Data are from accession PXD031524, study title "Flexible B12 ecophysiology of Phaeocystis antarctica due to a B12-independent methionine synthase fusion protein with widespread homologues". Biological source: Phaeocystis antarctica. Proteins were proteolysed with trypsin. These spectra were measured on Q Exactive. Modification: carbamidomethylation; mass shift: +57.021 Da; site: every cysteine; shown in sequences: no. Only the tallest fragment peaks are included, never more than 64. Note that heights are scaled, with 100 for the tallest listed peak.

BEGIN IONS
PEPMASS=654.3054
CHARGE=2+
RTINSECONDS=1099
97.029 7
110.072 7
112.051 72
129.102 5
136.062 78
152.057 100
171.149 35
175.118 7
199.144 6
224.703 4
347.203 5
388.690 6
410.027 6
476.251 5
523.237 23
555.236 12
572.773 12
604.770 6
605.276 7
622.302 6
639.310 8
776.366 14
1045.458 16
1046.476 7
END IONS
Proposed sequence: VVGM[Oxidation]EHYETAR (99%)
Formula: C55H86N16O19S | Mass error: -1.0 ppm | Bonds covered: 7 of 10 | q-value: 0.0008 | From protein: ATP synthase subunit beta (PANT1444_LOCUS20575, A0A7S0I4T9) | Measured neutral mass: 1306.596 Da | Order taken from the database: G3-E5, T9-A10
Fragment annotation: 175.118 (y1), 347.203 (y3), 476.251 (y4), 639.310 (y5), 776.366 (y6), 388.690 (y6++), 555.236 (y9++), 604.770 (y10++), 199.144 (b2), 523.237 (y9-CH4SO++), 572.773 (y10-CH4SO++), 171.149 (a2), 622.302 (prec-CH4SO++), 110.072 (H immonium), 605.276 (y10++ iso1)